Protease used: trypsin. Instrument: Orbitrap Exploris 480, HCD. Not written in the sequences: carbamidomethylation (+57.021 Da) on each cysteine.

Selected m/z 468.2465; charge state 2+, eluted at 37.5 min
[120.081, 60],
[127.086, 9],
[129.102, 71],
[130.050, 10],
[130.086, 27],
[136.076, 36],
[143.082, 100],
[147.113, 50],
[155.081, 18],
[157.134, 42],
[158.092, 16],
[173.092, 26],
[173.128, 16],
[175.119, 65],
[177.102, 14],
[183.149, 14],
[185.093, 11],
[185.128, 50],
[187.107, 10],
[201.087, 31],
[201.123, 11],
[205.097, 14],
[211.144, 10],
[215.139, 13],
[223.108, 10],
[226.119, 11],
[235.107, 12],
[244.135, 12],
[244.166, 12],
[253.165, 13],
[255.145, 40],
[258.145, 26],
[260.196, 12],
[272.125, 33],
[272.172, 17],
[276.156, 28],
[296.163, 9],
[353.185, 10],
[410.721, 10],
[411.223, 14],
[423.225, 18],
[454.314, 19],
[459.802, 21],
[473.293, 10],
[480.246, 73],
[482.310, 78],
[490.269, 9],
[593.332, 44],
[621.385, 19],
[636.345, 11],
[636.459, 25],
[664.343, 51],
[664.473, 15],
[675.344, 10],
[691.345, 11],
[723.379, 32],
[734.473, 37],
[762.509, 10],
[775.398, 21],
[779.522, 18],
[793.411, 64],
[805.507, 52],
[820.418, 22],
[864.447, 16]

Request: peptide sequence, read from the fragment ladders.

The precursor appears at m/z 468.2465 with charge 2+; its neutral mass is 934.478 Da.

Stepping through the y ions from the C-terminus, beginning from water plus a proton (19.018):
y1 147.113: +128.095 = K
y2 276.156: +129.043 = E
y3 423.225: +147.069 = F
y4 480.246: +57.021 = G
y5 593.332: +113.086 = L/I
y7 793.411: +200.079 = a gap that fits A + E (order open)
y8 864.447: +71.036 = A
The gap from the last y ion to the whole peptide (MH+) is 71.04, which corresponds to A

In the b series, reading runs from the N-terminus and begins at a proton (1.007):
b2 143.082: +142.075 = tentatively A + A
b3 272.125: +129.043 = E

b 272.125 plus y 593.332 differs from the neutral mass plus two protons by 71.04 = A

The match is AAEALGFEK (calculated mass 934.476 Da). The masses do not tell L from I, so that choice is not read from the ladders.

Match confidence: 0.99
Explained peaks: {"120.081": "immonium F", "129.102": "y1-H2O", "130.086": "y1-NH3", "143.082": "b2", "147.113": "y1", "258.145": "y2-H2O", "272.125": "b3", "276.156": "y2", "423.225": "y3", "480.246": "y4", "593.332": "y5", "775.398": "y7-H2O", "793.411": "y7", "864.447": "y8"}